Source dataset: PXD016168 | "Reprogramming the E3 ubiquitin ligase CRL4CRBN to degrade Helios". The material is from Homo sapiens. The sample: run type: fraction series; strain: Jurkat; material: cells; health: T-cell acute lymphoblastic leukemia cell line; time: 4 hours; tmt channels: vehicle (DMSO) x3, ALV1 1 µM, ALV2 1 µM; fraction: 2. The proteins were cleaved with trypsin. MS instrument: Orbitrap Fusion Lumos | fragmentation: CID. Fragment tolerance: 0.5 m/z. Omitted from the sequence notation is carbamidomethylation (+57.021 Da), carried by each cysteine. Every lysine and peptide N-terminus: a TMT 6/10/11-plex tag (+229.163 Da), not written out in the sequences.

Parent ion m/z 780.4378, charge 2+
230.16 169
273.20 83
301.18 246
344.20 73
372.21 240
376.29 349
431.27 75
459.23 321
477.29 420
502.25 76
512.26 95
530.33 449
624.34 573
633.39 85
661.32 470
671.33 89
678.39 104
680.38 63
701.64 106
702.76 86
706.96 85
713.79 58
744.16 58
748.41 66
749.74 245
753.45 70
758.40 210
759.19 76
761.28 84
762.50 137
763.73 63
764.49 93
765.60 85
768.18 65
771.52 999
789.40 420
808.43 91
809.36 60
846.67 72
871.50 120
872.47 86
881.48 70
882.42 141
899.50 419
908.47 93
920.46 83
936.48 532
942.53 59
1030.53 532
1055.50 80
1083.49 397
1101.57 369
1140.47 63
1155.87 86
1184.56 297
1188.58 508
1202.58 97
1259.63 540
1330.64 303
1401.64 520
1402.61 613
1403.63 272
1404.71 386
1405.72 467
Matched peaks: 376.29: y1 +K | 477.29: y2 +T | 624.34: y3 +F | 899.50: y5 +QF | 1030.53: y6 +M | 1101.57: y7 +A | 1188.58: y8 +S | 1259.63: y9 +A | 301.18: b1 +A | 372.21: b2 +A | 459.23: b3 +S | 530.33: b4 +A | 661.32: b5 +M | 789.40: b6 +Q | 936.48: b7 +F | 1083.49: b8 +F | 1184.56: b9 +T | 753.45: y4-H2O | 881.48: y5-H2O | 882.42: y5-NH3 | 512.26: b4-H2O | 273.20: a1 | 344.20: a2 | 431.27: a3 | 502.25: a4 | 908.47: a7 | 1055.50: a8
Peptide: AASAMQFFTK, secure, 99%
Theoretical neutral mass: 1558.8583 Da | Precursor mass error: +1.7 ppm | Species: Homo sapiens | Residues whose order the peaks leave open: none